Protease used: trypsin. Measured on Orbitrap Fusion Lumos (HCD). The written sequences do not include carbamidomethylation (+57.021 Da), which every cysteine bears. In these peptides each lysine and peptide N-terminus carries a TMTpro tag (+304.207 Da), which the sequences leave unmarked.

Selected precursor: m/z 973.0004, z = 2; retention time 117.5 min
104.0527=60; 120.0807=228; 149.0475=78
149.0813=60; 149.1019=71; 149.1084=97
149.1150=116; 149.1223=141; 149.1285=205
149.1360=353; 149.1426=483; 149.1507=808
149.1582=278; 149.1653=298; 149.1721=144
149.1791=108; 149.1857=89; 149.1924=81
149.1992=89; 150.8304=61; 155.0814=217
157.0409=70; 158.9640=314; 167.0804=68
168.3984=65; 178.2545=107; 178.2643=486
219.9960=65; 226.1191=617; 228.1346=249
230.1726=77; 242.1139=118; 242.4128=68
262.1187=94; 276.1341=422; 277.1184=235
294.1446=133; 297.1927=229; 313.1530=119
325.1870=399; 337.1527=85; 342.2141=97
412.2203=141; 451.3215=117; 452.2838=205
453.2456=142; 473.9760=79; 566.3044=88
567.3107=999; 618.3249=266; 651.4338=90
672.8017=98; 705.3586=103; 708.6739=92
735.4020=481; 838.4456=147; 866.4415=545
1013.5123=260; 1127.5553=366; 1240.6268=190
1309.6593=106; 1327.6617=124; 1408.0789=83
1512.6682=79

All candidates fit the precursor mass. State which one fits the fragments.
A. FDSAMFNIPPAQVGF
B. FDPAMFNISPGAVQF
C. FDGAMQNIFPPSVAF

Answer: B
Matches among the b and y ions: 4 for A, 11 for B and 2 for C.

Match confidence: 0.99
Peak identities:
294.14  y(2)
618.32  y(6)
705.36  y(7)
452.28  b(1)
567.31  b(2)
735.40  b(4)
866.44  b(5)
1013.51  b(6)
1127.56  b(7)
1240.63  b(8)
1327.66  b(9)
276.13  y(2)-H2O
277.12  y(2)-NH3
1309.66  b(9)-H2O
838.45  a(5)
226.12  int. PGA
228.13  int. GAV
242.11  int. SPG
313.15  int. SPGA
325.19  int. PGAV
412.22  int. NISP
453.25  int. PGAVQ
104.05  immonium M
120.08  immonium F